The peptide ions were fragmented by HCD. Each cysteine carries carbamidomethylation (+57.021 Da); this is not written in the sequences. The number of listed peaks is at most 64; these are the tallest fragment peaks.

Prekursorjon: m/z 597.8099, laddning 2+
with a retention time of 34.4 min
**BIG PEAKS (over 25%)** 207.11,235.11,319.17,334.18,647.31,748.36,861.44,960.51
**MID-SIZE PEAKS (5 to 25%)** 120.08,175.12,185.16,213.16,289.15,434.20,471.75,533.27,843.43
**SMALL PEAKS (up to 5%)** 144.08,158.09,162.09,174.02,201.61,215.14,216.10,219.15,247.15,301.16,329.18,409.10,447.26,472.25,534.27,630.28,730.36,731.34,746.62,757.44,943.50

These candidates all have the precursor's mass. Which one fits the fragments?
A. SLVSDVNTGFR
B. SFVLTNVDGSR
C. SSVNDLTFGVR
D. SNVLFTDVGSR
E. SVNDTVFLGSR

The answer is B. Totals of matched b and y ions: 1 for A, 11 for B, 1 for C, 3 for D and 2 for E.

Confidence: almost certain
Assignments:
y1	175.12
y3	319.17
y4	434.20
y5	533.27
y6	647.31
y7	748.36
y8	861.44
y9	960.51
b2	235.11
b3	334.18
b4	447.26
y1-17	158.09
y3-18	301.16
y6-17	630.28
y7-17	731.34
y8-18	843.43
y9-18^2	471.75
y9-17^2	472.25
a2	207.11
internal-VL-28	185.16
internal-VL	213.16
internal-LT	215.14
internal-TN	216.10
internal-FV-28	219.15
internal-FV	247.15
internal-LTN	329.18
immonium F	120.08